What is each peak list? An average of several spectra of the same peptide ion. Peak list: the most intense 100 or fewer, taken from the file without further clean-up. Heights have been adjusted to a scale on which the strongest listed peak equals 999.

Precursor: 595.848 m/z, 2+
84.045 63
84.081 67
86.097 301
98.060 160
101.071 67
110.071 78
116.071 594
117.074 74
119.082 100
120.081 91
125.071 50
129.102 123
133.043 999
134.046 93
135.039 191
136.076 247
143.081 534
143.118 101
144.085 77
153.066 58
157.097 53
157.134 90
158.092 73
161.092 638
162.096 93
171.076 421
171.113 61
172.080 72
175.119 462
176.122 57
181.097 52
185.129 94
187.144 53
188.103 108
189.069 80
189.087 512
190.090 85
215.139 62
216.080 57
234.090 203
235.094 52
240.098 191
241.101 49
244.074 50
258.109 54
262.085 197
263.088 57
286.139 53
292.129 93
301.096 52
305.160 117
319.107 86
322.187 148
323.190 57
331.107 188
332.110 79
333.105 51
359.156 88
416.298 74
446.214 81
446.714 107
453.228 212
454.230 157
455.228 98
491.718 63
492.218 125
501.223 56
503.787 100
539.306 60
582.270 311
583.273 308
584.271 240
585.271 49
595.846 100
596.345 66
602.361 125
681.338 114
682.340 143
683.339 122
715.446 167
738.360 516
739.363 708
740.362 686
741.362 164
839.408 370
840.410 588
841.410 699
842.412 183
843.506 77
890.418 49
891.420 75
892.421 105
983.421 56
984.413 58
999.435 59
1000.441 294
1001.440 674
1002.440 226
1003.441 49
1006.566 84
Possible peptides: {"LAYQLADKLR": 0.90}
Elemental formula: C54H91N15O15
Calculated mass: 1189.6819 Da
Bond coverage: 7 of 9
Taxon: Escherichia coli
Fragment assignments:
ion	m/z
imm Q-NH3	84.045
imm K-NH3	84.081
imm L/I	86.097
imm Q	101.071
imm Y	136.076
a2	157.134
y1-NH3	158.092
y1	175.119
y1 iso1	176.122
b2	185.129
y3	416.298
y8++	503.787
y9++	539.306
prec++	595.846
prec++ iso1	596.345
y5	602.361
y6	715.446
y7	843.506
y8	1006.566

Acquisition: organism=Escherichia coli. Fragmentation = HCD.